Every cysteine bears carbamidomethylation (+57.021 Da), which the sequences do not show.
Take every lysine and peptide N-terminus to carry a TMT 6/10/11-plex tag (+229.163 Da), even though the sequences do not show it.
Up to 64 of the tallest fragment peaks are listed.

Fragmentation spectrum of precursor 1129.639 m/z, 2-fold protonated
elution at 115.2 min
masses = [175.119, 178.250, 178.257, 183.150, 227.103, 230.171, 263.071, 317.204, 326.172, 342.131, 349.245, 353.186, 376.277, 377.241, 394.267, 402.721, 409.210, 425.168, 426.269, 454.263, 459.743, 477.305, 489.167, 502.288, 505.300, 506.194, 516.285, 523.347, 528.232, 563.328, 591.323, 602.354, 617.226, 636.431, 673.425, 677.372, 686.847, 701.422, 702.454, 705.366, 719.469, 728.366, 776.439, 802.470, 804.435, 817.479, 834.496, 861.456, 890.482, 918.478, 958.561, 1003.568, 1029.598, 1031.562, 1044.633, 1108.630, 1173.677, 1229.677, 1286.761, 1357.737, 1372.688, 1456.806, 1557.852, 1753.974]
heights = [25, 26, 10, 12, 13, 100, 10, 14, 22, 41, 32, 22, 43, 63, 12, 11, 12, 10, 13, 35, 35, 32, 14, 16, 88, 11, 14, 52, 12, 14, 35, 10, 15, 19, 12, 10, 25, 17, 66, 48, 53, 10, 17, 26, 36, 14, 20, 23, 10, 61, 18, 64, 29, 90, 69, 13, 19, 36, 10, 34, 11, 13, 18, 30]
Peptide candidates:
1) FQPVTVGAPSVEDTISILR (99%)
Intensity explained: 38%; Bond coverage: 11 of 18; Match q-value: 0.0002; Protein match: Chaperone protein ClpB (clpB, B8FXB9); Position in protein: 335-353; Taxon: Desulfitobacterium hafniense; Neutral mass: 2257.263 Da; Stretches of unproven order: P9-E12, T14-L18
Fragment assignments: y1 175.119 | cleaved tag 230.171 | a1 349.245 | b1 377.241 | a2 477.305 | b2 505.300 | int PSVED 528.232 | b3 602.354 | a4 673.425 | b4 701.422 | y6 702.454 | b5 802.470 | y7 817.479 | b7 958.561 | b8 1029.598 | b9-H2O 1108.630 | y11 1229.677 | y13 1357.737 | y14 1456.806 | y15 1557.852 | y17 1753.974

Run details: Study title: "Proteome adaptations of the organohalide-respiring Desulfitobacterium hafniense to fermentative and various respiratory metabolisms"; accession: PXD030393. Sample species: Desulfitobacterium hafniense DCB-2. Sample details: strain: DCB-2; material: cells; extract: OFF-Gel peptide fraction; fraction: 02. The protease here was trypsin. Mass spectrometer Orbitrap Fusion Lumos, fragmentation HCD.